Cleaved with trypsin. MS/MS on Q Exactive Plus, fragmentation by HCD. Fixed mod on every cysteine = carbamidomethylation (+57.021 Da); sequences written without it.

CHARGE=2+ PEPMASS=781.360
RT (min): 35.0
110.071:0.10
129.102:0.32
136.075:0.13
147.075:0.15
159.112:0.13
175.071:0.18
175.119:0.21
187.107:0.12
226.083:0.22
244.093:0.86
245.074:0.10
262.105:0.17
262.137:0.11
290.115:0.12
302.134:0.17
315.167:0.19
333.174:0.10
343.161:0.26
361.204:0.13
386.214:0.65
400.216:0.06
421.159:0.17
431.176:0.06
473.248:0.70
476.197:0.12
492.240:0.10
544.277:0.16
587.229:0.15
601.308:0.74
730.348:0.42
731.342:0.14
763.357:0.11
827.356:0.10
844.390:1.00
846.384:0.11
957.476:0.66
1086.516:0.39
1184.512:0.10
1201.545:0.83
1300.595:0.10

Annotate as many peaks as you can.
{"147.08": "a2", "159.11": "int(SV-CO)", "175.07": "b2", "175.12": "y1", "187.11": "int(SV)", "244.09": "b3-H2O", "262.11": "b3", "302.13": "int(SVD)", "343.16": "b4-H2O", "386.21": "y3", "431.18": "int(SVDE)", "473.25": "y4", "476.20": "b5", "587.23": "b6-H2O", "601.31": "y6", "730.35": "y7", "827.36": "y8-NH3", "844.39": "y8", "957.48": "y9", "1086.52": "y10", "1184.51": "y11-NH3", "1201.55": "y11"}

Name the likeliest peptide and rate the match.
SSSVDELNEGASPNR
Probability: 99%